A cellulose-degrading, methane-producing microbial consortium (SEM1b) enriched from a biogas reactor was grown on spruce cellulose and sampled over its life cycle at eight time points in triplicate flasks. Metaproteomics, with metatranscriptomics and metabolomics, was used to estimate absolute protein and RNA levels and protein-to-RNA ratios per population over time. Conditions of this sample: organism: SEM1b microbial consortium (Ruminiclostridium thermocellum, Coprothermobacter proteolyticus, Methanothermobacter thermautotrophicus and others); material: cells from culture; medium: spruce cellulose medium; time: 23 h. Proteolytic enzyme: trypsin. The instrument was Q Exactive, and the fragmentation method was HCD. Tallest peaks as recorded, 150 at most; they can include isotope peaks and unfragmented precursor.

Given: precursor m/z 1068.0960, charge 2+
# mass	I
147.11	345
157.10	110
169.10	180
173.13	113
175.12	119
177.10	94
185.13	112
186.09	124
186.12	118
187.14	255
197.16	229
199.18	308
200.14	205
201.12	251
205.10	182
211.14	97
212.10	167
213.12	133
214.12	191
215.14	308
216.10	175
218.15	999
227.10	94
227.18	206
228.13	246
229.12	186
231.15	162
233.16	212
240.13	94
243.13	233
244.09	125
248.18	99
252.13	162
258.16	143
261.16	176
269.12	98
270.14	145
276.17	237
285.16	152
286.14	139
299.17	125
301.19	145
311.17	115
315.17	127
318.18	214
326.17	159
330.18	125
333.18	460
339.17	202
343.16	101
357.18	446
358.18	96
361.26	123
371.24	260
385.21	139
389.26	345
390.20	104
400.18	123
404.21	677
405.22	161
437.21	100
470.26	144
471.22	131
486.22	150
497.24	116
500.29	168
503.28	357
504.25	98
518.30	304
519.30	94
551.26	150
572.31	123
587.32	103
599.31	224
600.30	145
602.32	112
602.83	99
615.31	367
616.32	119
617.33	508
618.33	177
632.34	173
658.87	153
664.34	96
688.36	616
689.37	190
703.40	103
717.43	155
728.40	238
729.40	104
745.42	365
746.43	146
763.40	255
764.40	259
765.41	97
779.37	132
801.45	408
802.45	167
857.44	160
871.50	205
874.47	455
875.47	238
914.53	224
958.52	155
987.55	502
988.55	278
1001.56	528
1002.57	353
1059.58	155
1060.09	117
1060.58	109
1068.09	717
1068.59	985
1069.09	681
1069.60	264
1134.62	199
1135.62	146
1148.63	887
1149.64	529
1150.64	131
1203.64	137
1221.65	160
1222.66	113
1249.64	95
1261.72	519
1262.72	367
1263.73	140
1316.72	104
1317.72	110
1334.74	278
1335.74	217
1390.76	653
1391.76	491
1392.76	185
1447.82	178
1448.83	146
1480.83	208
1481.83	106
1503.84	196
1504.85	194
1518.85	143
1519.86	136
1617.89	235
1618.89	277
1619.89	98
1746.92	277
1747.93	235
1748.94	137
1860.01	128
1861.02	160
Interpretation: KFIENLEIFSLLANVADAK (confidence 99%)
Calculated mass: 2134.1674 Da; Matched intensity: 81%; Bonds covered: 17 of 18; From protein: O-acetylhomoserine/O-acetylserine sulfhydrylase (Cthe_1842, A3DGI4); Protein positions: 357-375; Measured neutral mass: 2134.177 Da
Peak annotations:
ion	m/z
y1	147.11
int LA	185.13
int AN	186.09
int NV-28	186.12
int LL-28	199.18
y2-18	200.14
y2-17	201.12
int NV	214.12
int IE-28	215.14
int EN-28	216.10
y2	218.15
int LL	227.18
int NL	228.13
int FI-28	233.16
int IE	243.13
int EN	244.09
a2	248.18
b2-18	258.16
int FI	261.16
b2	276.17
int ANV	285.16
int VAD	286.14
int LAN	299.17
y3-18	315.17
y3	333.18
int IEN-18	339.17
int IEN	357.18
int IEN M+1	358.18
a3	361.26
b3-18	371.24
b3	389.26
int FIE	390.20
int NVAD	400.18
y4	404.21
y4 M+1	405.22
int IENL	470.26
int ENLE	486.22
b4-18	500.29
y5	503.28
int FIEN	504.25
b4	518.30
b4 M+1	519.30
y6-17	600.30
b10-18^2	602.32
b10-18^2 M+1	602.83
b5-17	615.31
b5-17 M+1	616.32
y6	617.33
y6 M+1	618.33
b5	632.34
b11-18^2	658.87
y7	688.36
y7 M+1	689.37
a6	717.43
b6-17	728.40
b6-17 M+1	729.40
b6	745.42
b6 M+1	746.43
y8	801.45
y8 M+1	802.45
b7-17	857.44
b7	874.47
b7 M+1	875.47
y9	914.53
b8	987.55
b8 M+1	988.55
y10	1001.56
y10 M+1	1002.57
prec-17^2	1059.58
prec-17^2 M+1	1060.09
prec^2	1068.09
prec^2 M+1	1068.59
prec^2 M+2	1069.09
prec^2 M+3	1069.60
b9	1134.62
b9 M+1	1135.62
y11	1148.63
y11 M+1	1149.64
y11 M+2	1150.64
b10-18	1203.64
b10	1221.65
b10 M+1	1222.66
y12	1261.72
y12 M+1	1262.72
y12 M+2	1263.73
b11-18	1316.72
b11-17	1317.72
b11	1334.74
b11 M+1	1335.74
y13	1390.76
y13 M+1	1391.76
y13 M+2	1392.76
b12	1447.82
b12 M+1	1448.83
y14	1503.84
y14 M+1	1504.85
b13	1518.85
b13 M+1	1519.86
y15	1617.89
y15 M+1	1618.89
y15 M+2	1619.89
y16	1746.92
y16 M+1	1747.93
y16 M+2	1748.94
y17	1860.01
y17 M+1	1861.02